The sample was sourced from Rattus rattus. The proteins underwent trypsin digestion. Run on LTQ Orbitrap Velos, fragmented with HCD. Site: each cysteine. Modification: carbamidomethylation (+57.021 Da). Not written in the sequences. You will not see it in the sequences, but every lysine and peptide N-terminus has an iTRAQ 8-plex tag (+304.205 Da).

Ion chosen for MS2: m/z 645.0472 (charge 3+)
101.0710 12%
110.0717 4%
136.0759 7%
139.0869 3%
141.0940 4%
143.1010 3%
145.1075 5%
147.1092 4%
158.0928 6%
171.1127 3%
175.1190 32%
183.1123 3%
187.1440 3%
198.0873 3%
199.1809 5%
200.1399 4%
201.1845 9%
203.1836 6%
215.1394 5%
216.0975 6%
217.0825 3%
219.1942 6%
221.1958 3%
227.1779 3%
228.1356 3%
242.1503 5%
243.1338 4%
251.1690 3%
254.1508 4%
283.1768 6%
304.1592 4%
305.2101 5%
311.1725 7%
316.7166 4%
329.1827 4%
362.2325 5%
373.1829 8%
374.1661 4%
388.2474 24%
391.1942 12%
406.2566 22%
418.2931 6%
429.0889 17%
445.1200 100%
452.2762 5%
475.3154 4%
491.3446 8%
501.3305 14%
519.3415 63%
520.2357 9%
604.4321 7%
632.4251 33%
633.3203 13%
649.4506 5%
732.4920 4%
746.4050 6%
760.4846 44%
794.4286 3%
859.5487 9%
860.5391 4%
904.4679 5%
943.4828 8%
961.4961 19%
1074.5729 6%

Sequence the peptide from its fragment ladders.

The precursor m/z of 645.0472 at charge 3+ translates to a neutral mass of 1932.120 Da.

y series read C-terminus first; origin at water plus a proton (19.018):
y1 175.1190: +156.1012 = R
y2 304.1592: +129.0402 = E
y3 391.1942: +87.0350 = S
y4 520.2357: +129.0415 = E
y5 633.3203: +113.0846 = L/I
y6 746.4050: +113.0847 = L/I
y8 904.4679: +158.0629 = possibly A + S, or G + T (order not shown)
y9 961.4961: +57.0282 = G
y10 1074.5729: +113.0768 = L/I
Interval from the last y ion to the full peptide (MH+): 858.55 = a gap, left open

Here is the b series, read from the N-terminus and starting from a proton (1.007):
b1 406.2566: +405.2493 = T with the terminal +304.21
b2 519.3415: +113.0849 = L/I
b3 632.4251: +113.0836 = L/I
b4 760.4846: +128.0595 = Q
b5 859.5487: +99.0641 = V

Combined: TLLQVLG<gap 158.0629>LLESER. These steps give only the mass of each gap. Each L may be isoleucine.

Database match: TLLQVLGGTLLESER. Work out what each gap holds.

- GT: calculated 158.069, observed 158.0629
Peptide mass: 1932.120 Da (calculated).

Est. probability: 0.99
Labelled peaks:
101.0710	immonium Q
158.0928	y1-NH3
171.1127	internal-LG
175.1190	y1
187.1440	internal-TL-CO
198.0873	internal-GGT-H2O
199.1809	internal-LL-CO
200.1399	internal-QV-CO
215.1394	internal-TL
216.0975	internal-GGT
217.0825	internal-ES
227.1779	internal-LL
228.1356	internal-QV
242.1503	internal-LQ
243.1338	internal-LE
304.1592	y2
305.2101	tag ion
329.1827	internal-LGGT
373.1829	y3-H2O
374.1661	y3-NH3
391.1942	y3
406.2566	b1
491.3446	a2
501.3305	b2-H2O
519.3415	b2
520.2357	y4
604.4321	a3
632.4251	b3
633.3203	y5
732.4920	a4
746.4050	y6
760.4846	b4
859.5487	b5
860.5391	b5 M+1
904.4679	y8
943.4828	y9-H2O
961.4961	y9
1074.5729	y10